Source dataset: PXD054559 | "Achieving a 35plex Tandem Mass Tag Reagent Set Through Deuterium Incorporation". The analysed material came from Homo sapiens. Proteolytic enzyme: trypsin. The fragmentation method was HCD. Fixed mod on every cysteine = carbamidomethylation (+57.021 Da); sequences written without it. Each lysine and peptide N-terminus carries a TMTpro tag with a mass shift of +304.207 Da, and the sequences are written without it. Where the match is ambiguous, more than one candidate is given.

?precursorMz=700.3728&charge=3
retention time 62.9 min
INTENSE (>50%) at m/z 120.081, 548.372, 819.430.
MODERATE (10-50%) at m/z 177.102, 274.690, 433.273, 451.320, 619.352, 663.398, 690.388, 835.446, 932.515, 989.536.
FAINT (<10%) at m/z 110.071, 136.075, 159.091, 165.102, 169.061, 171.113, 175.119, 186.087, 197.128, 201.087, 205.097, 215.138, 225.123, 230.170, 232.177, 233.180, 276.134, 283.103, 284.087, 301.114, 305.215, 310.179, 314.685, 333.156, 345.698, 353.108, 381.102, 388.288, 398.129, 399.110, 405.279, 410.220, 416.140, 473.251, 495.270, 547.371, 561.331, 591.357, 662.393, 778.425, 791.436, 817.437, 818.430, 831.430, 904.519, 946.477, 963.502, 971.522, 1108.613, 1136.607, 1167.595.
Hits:
1. QWAEIGFQGDDPK (confidence 0.99)
Mods: only the fixed ones | Chemical formula: C83[13C]14H145N19[15N]4O28 | Error: -0.7 ppm | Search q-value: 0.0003 | Observed mass: 2098.097 Da
Fragment ions:
- y1, 451.320
- y2, 548.372
- y2++, 274.690
- y3, 663.398
- y4, 778.425
- y5, 835.446
- y6, 963.502
- y8, 1167.595
- b1, 433.273
- b2, 619.352
- b3, 690.388
- b4, 819.430
- b5, 932.515
- b6, 989.536
- b7, 1136.607
- y5-H2O, 817.437
- y6-NH3, 946.477
- y6-H2O++, 473.251
- b6-H2O, 971.522
- a1, 405.279
- a2, 591.357
- a3, 662.393
- a4, 791.436
- a5, 904.519
- a7, 1108.613
- IG internal, 171.113
- GF-CO internal, 177.102
- QG internal, 186.087
- AE internal, 201.087
- GF internal, 205.097
- FQ internal, 276.134
- QGD internal, 301.114
- GFQ internal, 333.156
- QGDD internal, 416.140
- F immonium, 120.081
- W immonium, 159.091
- intact tag, 305.215